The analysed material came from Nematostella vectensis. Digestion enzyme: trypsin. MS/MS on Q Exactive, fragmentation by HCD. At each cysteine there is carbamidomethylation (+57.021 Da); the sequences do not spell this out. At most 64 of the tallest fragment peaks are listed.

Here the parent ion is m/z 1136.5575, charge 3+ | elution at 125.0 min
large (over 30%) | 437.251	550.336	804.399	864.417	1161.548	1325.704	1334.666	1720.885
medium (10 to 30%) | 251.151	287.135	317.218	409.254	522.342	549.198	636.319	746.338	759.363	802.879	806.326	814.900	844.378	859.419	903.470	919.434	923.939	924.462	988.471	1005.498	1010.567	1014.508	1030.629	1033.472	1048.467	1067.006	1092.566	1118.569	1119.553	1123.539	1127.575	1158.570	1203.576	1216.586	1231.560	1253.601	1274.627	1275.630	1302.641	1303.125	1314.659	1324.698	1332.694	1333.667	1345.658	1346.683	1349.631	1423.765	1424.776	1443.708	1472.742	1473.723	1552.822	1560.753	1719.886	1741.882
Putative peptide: SRGLHPDSFYAMELLEQTGLCVVPGNGFGQK 0.90
Error: +2.0 ppm | Explained intensity: 24% | Bonds covered: 10 of 30 | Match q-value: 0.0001 | Source protein: alanine transaminase (NEMVEDRAFT_v1g236165, A7T0S1) | Position in protein: 429-459 | Precursor neutral mass: 3406.651 Da | Order taken from the database: S1-E13, Q17-T18, P24-K31
Explained peaks:
287.135,internal QTG
746.338,b13(2+)
802.879,b14(2+)
804.399,y8
859.419,b15(2+)
903.470,y9
923.939,b16(2+)
1014.508,y19-H2O(2+)
1067.006,b19(2+)
1123.539,b20(2+)
1203.576,b21(2+)
1275.630,y12
1302.641,b23(2+)
1332.694,y13